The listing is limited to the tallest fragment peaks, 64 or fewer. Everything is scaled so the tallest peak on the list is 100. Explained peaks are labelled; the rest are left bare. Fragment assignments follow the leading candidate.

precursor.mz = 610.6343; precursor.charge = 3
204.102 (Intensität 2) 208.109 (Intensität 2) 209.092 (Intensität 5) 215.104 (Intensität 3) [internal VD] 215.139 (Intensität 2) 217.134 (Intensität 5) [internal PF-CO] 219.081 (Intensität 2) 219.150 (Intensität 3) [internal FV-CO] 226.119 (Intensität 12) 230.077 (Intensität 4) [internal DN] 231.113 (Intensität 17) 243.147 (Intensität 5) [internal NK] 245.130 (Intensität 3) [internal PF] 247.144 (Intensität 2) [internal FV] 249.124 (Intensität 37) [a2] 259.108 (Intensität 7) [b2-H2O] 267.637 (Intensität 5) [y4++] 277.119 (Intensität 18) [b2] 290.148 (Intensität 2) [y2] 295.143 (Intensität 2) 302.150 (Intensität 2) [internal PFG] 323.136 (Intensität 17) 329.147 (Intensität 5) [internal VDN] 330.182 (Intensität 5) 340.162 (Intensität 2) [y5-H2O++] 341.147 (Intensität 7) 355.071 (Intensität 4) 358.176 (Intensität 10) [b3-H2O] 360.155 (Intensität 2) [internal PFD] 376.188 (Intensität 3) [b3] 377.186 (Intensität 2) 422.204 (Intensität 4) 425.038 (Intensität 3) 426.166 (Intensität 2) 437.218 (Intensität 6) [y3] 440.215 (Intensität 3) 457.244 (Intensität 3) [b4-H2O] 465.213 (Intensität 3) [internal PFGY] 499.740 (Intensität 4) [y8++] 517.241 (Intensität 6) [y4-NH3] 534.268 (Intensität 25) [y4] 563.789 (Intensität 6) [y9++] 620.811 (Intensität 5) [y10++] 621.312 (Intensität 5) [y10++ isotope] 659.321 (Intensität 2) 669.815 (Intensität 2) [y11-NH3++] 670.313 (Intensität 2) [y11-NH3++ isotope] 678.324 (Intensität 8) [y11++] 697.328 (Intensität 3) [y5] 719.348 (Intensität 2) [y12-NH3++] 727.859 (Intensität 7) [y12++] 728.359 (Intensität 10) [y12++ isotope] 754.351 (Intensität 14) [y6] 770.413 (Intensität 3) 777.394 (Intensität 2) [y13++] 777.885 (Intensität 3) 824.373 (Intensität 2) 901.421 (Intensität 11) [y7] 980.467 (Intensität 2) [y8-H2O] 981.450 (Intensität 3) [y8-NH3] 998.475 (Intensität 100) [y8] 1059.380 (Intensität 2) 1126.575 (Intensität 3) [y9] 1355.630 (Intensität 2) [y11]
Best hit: EFVVDNKPFGYPFDR - 99%
Modified residues: none | Calculated monoisotopic mass: 1828.8784 Da | Error: +1.4 ppm | Matched intensity: 77% | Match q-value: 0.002 | Protein match: Arylphorin-like (LOC113516215, A0ABM3N0F0) | Residues: 644-658 | Organism: Galleria mellonella | Residues whose order the peaks leave open: E1-F2, D14-R15

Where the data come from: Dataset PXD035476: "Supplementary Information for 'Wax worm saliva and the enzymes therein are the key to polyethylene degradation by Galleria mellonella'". Taxonomy: Galleria mellonella. Conditions of this sample: material: saliva; time: larva; medium: beeswax. Digestion: trypsin. Acquired on Q Exactive HF.